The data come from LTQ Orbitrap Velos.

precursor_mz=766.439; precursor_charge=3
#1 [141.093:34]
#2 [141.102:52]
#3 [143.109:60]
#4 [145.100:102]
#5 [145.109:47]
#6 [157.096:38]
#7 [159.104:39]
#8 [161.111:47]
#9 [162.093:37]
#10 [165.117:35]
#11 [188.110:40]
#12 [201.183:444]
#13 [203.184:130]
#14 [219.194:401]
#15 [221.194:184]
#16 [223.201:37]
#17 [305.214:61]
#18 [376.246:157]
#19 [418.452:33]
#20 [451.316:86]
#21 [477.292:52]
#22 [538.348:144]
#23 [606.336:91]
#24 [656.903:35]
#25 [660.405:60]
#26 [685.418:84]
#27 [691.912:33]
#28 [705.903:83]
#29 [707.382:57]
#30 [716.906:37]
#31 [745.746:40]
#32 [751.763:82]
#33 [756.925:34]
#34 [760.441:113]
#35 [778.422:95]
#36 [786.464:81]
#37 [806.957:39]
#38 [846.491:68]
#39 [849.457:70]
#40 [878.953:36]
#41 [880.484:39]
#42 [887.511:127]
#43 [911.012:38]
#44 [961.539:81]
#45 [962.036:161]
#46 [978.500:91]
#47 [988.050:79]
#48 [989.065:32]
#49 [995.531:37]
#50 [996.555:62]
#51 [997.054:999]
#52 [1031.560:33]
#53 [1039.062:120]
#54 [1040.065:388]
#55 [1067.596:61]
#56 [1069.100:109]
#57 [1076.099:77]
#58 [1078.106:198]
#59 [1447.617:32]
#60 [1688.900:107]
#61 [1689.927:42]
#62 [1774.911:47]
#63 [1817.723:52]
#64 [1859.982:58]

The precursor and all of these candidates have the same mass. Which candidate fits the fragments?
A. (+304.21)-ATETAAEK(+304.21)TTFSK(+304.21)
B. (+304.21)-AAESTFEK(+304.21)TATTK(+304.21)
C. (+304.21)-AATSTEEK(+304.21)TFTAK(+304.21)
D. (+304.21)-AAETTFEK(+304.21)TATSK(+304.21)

Answer: A ((+304.21)-ATETAAEK(+304.21)TTFSK(+304.21)).

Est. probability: 0.99
Fragment assignments: y1 451.316, y2 538.348, y3 685.418, y4 786.464, y5 887.511, y6++ 660.405, y8++ 760.441, y10++ 846.491, y11++ 911.012, y12++ 961.539, b1 376.246, b2 477.292, b3 606.336, b4 707.382, b5 778.422, b6 849.457, b7 978.500, b8++ 705.903, b10++ 806.957, b11++ 880.484, tag ion 305.214, y12++ isotope 962.036